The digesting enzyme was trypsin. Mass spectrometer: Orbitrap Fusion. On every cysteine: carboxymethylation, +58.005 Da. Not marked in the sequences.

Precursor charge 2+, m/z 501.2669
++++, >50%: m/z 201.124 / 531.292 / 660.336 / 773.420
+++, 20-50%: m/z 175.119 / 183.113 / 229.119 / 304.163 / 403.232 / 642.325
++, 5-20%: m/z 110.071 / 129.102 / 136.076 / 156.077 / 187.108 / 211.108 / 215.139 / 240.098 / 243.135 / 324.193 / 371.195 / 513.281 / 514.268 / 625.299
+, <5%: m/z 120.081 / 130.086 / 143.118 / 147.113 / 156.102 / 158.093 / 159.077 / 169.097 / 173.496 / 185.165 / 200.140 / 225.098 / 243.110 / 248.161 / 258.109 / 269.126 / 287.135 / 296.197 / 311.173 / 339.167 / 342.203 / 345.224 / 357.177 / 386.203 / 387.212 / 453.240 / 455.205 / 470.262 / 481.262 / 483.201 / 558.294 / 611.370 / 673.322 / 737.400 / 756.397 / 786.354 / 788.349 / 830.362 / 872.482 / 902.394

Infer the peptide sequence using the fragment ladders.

Precursor m/z = 501.2669, charge = 2+, neutral mass = 1000.519 Da.

Reading the y ions from the C-terminus, with water plus a proton (19.018) as the start:
y1 175.119: +156.101 = R
y2 304.163: +129.044 = E
y3 403.232: +99.069 = V
y4 531.292: +128.060 = Q
y5 660.336: +129.044 = E
y6 773.420: +113.084 = L/I
y7 872.482: +99.062 = V
What remains between the final y ion and the whole peptide (MH+)? 129.04 = E

b ladder as read from the N-terminus, with a proton (1.007) as the base:
b2 229.119: +228.112 = possibly D + L/I, or E + V, or M + P (order not shown)
b3 342.203: +113.084 = L/I

Match: EVLEQVER, calculated mass 1000.519 Da. These steps cannot tell L from I.

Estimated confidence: 99%
Identified fragments:
y1 175.12
y2 304.16
y3 403.23
y4 531.29
y5 660.34
y6 773.42
y6(2+) 387.21
y7 872.48
b2 229.12
b3 342.20
y1-NH3 158.09
y2-NH3 287.14
y3-NH3 386.20
y4-H2O 513.28
y4-NH3 514.27
y5-H2O 642.33
y6-NH3 756.40
b2-H2O 211.11
b3-H2O 324.19
b4-H2O 453.24
a2 201.12
internal LE-CO 215.14
internal EQ-H2O 240.10
internal LE 243.14
internal EQ 258.11
internal EQV-H2O 339.17
internal EQV 357.18
internal LEQ 371.20
internal VLEQ 470.26